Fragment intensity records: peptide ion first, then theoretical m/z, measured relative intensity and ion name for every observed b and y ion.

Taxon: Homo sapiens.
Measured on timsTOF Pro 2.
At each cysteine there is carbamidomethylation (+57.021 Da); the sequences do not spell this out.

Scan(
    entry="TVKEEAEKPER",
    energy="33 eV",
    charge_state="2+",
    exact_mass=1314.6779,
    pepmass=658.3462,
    Mz=[401.21, 458.26, 529.31, 587.30, 658.34, 658.35, 729.39, 787.38, 858.43, 915.48, 987.47, 1115.57, 1141.57],
    i=[6, 12, 22, 9, 100, 56, 16, 10, 9, 11, 25, 14, 5],
    assignment=["y3", "b4", "y4", "b5", "b6", "y5", "y6", "b7", "y7", "b8", "y8", "y9", "b10"]
)

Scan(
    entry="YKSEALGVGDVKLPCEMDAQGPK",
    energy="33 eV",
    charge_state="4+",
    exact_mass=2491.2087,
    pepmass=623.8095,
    Mz=[301.19, 429.25, 500.28, 566.74, 579.28, 615.31, 680.88, 736.87, 746.35, 749.38, 794.38, 822.89, 848.45, 900.93, 1035.42, 1132.48, 1245.56],
    i=[37, 26, 38, 23, 88, 100, 12, 67, 35, 34, 10, 69, 34, 23, 29, 11, 24],
    assignment=["y3", "y4", "y5", "y10 2+", "b5", "y6", "b13 2+", "y13 2+", "y7", "b7", "y14 2+", "y15 2+", "b8", "y17 2+", "y9", "y10", "y11"]
)

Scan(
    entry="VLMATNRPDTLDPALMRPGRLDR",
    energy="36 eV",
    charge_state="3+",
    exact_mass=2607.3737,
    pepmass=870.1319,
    Mz=[415.24, 641.36, 786.43, 863.46, 870.44, 948.50, 998.51, 1198.62, 1217.64, 1327.67],
    i=[35, 56, 8, 41, 100, 18, 76, 53, 37, 36],
    assignment=["b4", "y11 2+", "b7", "y15 2+", "b16 2+", "b17 2+", "b9", "y21 2+", "b22 2+", "b12"]
)

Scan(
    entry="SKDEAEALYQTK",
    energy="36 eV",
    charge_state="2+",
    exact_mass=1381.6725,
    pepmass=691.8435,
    Mz=[248.16, 331.16, 376.22, 460.20, 531.24, 539.28, 652.37, 660.28, 723.40, 731.32, 844.40, 852.45, 923.48, 1007.47, 1052.53, 1135.53, 1167.55, 1236.57],
    i=[25, 68, 44, 48, 35, 56, 100, 45, 48, 28, 49, 51, 69, 44, 43, 34, 60, 12],
    assignment=["y2", "b3", "y3", "b4", "b5", "y4", "y5", "b6", "y6", "b7", "b8", "y7", "y8", "b9", "y9", "b10", "y10", "b11"]
)

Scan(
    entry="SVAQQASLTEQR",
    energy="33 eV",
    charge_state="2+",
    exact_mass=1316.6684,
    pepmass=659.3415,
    Mz=[303.18, 386.20, 432.22, 514.26, 533.27, 585.30, 646.35, 672.33, 733.38, 804.42, 932.48, 1015.51, 1060.54, 1131.58],
    i=[22, 28, 9, 4, 23, 30, 27, 32, 55, 100, 59, 11, 32, 13],
    assignment=["y2", "b4", "y3", "b5", "y4", "b6", "y5", "b7", "y6", "y7", "y8", "b10", "y9", "y10"]
)

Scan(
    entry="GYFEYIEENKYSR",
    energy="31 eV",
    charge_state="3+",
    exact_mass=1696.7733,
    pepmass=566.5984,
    Mz=[262.15, 368.16, 398.70, 425.21, 463.22, 497.20, 519.76, 553.31, 601.30, 665.82, 667.35, 739.35, 796.39, 925.44, 1038.52, 1201.58, 1330.63],
    i=[15, 23, 21, 31, 77, 16, 41, 34, 70, 26, 48, 38, 100, 25, 23, 24, 11],
    assignment=["y2", "b3", "y6 2+", "y3", "y7 2+", "b4", "y8 2+", "y4", "y9 2+", "y10 2+", "y5", "y11 2+", "y6", "y7", "y8", "y9", "y10"]
)

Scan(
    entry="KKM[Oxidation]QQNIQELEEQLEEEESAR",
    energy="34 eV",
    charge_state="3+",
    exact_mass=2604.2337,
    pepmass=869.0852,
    Mz=[462.23, 481.72, 508.27, 532.29, 545.75, 572.79, 629.33, 660.35, 693.86, 720.32, 758.38, 822.41, 849.36, 878.95, 943.47, 962.44, 973.45, 1007.99, 1015.54, 1072.51, 1090.50, 1216.07, 1219.54, 1590.71],
    i=[63, 61, 38, 73, 34, 59, 76, 68, 100, 14, 15, 66, 52, 28, 32, 31, 58, 96, 34, 34, 46, 82, 14, 58],
    assignment=["y4", "y8 2+", "b8 2+", "b4", "y9 2+", "b9 2+", "b10 2+", "b5", "b11 2+", "y6", "b12 2+", "b13 2+", "y7", "b14 2+", "b15 2+", "y8", "y16 2+", "b16 2+", "b8", "b17 2+", "y9", "b20 2+", "y10", "y13"]
)

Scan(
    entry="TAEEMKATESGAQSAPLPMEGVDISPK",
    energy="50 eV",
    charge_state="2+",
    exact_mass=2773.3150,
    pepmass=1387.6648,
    Mz=[715.40, 761.35, 1072.53, 1206.53, 1334.59, 1492.66, 1696.86],
    i=[36, 43, 100, 39, 86, 86, 39],
    assignment=["y7", "b7", "y10", "b12", "b13", "b15", "y17"]
)

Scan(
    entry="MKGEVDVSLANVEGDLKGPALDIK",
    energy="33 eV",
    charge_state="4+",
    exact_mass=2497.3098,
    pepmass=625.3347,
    Mz=[488.31, 545.28, 628.35, 660.30, 713.42, 734.90, 759.37, 770.42, 841.51],
    i=[49, 27, 26, 49, 27, 29, 48, 54, 100],
    assignment=["y4", "b5", "y12 2+", "b6", "y7", "y14 2+", "b7", "y15 2+", "y8"]
)

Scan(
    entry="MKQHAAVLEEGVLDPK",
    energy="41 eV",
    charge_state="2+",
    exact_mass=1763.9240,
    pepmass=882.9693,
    Mz=[244.17, 388.20, 525.26, 667.33, 757.41, 766.40, 879.49, 886.45, 999.54, 1098.60, 1169.64, 1194.59, 1240.68, 1377.74, 1406.75, 1521.77],
    i=[38, 48, 100, 74, 33, 33, 29, 41, 35, 17, 19, 72, 54, 45, 16, 32],
    assignment=["y2", "b3", "b4", "b6", "y7", "b7", "b8", "y8", "y9", "y10", "y11", "b11", "y12", "y13", "b13", "b14"]
)

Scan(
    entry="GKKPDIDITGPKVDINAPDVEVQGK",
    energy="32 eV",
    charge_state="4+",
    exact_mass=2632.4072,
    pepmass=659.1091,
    Mz=[314.22, 332.19, 377.71, 431.26, 436.23, 484.77, 513.28, 526.30, 560.30, 585.31, 625.86, 639.38, 659.37, 732.91, 756.41, 774.40, 789.45, 846.47, 867.49, 871.45, 881.99, 968.54, 1025.56],
    i=[29, 13, 47, 36, 71, 59, 35, 34, 13, 100, 76, 27, 43, 14, 29, 40, 29, 81, 33, 51, 63, 12, 17],
    assignment=["b3", "y3", "b7 2+", "y4", "y8 2+", "b9 2+", "b10 2+", "b5", "y5", "y11 2+", "b12 2+", "b6", "y6", "b14 2+", "y14 2+", "y7", "b15 2+", "b16 2+", "b8", "y8", "b17 2+", "b9", "b10"]
)